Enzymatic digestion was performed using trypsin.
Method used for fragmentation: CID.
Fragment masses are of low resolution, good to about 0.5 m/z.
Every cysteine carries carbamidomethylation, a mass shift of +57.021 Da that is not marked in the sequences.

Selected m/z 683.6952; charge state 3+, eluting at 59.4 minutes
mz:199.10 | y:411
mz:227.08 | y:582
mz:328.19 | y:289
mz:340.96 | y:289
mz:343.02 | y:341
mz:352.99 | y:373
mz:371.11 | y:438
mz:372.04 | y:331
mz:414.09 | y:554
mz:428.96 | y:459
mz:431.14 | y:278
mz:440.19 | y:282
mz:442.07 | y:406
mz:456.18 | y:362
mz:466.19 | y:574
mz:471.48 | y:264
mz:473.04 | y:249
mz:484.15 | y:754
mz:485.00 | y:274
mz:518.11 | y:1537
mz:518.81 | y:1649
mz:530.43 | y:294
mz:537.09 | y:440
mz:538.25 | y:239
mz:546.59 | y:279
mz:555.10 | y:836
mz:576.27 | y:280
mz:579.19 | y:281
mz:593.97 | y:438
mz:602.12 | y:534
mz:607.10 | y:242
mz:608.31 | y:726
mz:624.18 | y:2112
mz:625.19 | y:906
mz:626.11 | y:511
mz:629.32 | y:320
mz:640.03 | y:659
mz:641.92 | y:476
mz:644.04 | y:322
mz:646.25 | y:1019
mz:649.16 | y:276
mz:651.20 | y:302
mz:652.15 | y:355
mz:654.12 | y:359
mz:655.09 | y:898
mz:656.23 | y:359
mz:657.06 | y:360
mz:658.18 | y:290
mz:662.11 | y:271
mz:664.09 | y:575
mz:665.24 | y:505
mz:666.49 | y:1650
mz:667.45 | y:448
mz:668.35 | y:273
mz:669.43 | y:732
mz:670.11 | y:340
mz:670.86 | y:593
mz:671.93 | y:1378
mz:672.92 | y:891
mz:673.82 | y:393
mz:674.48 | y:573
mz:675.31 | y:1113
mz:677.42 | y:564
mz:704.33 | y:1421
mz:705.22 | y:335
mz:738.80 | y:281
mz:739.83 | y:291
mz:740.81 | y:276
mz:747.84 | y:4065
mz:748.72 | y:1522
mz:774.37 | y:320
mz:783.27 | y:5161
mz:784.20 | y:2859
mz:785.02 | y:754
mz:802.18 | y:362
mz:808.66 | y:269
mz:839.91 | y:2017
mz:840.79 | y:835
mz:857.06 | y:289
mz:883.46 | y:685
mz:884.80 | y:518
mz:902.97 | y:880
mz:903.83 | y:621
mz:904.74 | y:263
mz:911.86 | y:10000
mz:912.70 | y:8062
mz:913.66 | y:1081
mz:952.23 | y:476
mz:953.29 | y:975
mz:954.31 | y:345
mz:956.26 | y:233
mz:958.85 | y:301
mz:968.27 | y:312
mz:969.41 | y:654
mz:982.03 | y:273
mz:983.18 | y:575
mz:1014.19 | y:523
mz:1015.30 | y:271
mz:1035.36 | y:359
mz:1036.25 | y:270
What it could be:
1. IIGSLASCPDPDVVHEVLK, 99%
Calculated monoisotopic mass: 2048.0612 Da
Precursor mass error: +1.2 ppm
Share of listed intensity explained: 38%
Cleavages seen: 8 of 18
Observed mass: 2048.064 Da
Fragment assignments:
227.08  b2
371.11  b4
484.15  b5
485.00  b5 M+1
518.11  y9(2+)
555.10  b6
624.18  y11(2+) or b7-18
646.25  y18(3+)
704.33  y12(2+)
747.84  y13(2+)
783.27  y14(2+)
802.18  b8
839.91  y15(2+)
902.97  y17-18(2+)
911.86  y17(2+)
1035.36  y9
1036.25  y9 M+1